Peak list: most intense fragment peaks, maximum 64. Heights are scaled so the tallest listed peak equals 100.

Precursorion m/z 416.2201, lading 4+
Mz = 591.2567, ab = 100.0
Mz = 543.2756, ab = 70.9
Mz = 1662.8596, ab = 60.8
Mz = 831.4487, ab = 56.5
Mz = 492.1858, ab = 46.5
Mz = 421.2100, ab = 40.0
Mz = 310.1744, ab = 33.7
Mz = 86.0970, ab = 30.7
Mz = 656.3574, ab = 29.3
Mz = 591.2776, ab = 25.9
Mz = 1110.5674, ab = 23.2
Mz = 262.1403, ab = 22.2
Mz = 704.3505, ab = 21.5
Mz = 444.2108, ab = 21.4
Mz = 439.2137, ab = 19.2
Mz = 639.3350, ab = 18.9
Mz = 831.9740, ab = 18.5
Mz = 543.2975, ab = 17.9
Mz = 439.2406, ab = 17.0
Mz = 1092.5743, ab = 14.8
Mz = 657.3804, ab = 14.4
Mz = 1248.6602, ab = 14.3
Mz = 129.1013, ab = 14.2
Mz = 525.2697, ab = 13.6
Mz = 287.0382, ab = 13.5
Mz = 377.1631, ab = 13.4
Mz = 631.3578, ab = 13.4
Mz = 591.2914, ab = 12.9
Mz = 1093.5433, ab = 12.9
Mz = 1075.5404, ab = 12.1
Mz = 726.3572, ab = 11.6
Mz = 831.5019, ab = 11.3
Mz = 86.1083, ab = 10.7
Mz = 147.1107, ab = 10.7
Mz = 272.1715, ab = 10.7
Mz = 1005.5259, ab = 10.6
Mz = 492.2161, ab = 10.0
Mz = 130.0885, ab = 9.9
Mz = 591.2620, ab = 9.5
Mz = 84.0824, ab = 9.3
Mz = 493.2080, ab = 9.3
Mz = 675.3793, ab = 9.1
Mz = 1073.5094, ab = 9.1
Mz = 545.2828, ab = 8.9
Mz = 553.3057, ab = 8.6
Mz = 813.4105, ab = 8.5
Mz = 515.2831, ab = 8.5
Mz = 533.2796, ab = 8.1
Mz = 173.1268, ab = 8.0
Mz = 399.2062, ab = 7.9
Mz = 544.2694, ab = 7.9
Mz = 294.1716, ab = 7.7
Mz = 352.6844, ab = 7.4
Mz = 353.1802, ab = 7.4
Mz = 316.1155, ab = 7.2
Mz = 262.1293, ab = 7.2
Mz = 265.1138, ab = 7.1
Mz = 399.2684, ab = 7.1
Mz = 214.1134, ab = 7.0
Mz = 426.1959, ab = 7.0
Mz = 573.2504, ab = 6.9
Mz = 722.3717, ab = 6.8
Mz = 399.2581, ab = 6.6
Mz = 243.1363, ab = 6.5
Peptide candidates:
  RHNEK[+57.0215]LTSSIEYK, 0.20
  RHNE[+57.0215]KLTSSIEYK, 0.15
  [+57.0215]-RHNEKLTSSIEYK, 0.10
  [+57.0215]-RHNEKLTSSLEYK, 0.10
Precursor neutral mass: 1660.851 Da
Peak annotations for the first candidate: 147.1107 (y1+) | 310.1744 (y2+) | 439.2137 (y3+) | 639.3350 (y5+) | 726.3572 (y6+) | 294.1716 (b2+) | 722.3717 (b5+) | 1110.5674 (b9+) | 129.1013 (y1-H2O+) | 130.0885 (y1-NH3+) | 421.2100 (y3-H2O+) | 704.3505 (b5-H2O+) | 352.6844 (b5-H2O++) | 353.1802 (b5-NH3++) | 1005.5259 (b8-H2O+) | 1092.5743 (b9-H2O+) | 1093.5433 (b9-NH3+) | 86.0970 (imm L/I)

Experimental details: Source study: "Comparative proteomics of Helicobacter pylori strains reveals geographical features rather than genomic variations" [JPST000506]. Recorded for this sample: organism: Helicobacter pylori. For digestion, trypsin was used.